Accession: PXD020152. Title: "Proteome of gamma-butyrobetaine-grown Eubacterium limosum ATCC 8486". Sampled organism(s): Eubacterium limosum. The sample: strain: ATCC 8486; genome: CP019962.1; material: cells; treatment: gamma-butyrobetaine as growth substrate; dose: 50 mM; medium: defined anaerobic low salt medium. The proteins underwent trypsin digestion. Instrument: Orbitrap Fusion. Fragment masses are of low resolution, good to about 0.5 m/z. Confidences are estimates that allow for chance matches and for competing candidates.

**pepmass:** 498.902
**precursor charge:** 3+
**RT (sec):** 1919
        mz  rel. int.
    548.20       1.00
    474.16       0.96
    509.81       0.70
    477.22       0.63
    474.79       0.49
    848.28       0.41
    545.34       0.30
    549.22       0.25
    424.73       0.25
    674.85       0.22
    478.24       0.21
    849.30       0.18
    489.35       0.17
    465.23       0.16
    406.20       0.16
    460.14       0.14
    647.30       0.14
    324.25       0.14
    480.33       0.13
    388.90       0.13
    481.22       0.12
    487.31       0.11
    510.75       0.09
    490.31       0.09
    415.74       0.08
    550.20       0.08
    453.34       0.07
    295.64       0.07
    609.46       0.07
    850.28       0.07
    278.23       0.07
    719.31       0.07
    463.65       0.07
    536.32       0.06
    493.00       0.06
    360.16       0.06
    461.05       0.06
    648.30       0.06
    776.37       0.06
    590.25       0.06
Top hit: QENFAEEVAAQMK
Estimated confidence: very high
Other contenders: nothing close
Formula: C63H99N17O23S
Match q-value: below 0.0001
Protein match: Elongation factor Ts (tsf, A0AAC9QXP3)
Position in protein: 201-213
Measured neutral mass: 1493.684 Da
Order not shown by the fragments: Q1-A5, M12-K13
Peak annotations: 278.23 (y2), 406.20 (y3), 477.22 (y4), 548.20 (y5), 647.30 (y6), 324.25 (y6++), 776.37 (y7), 388.90 (y7++), 453.34 (y8++), 590.25 (b5), 719.31 (b6), 360.16 (b6++), 848.28 (b7), 424.73 (b7++), 474.16 (b8++), 509.81 (b9++), 545.34 (b10++), 609.46 (b11++), 460.14 (y4-NH3), 415.74 (b7-H2O++), 465.23 (b8-H2O++), 536.32 (b10-H2O++), 674.85 (b12++ or y12-H2O++), 493.00 (precursor-H2O+++), 461.05 (y4-NH3 isotope), 478.24 (y4 isotope), 549.22 (y5 isotope), 648.30 (y6 isotope), 849.30 (b7 isotope)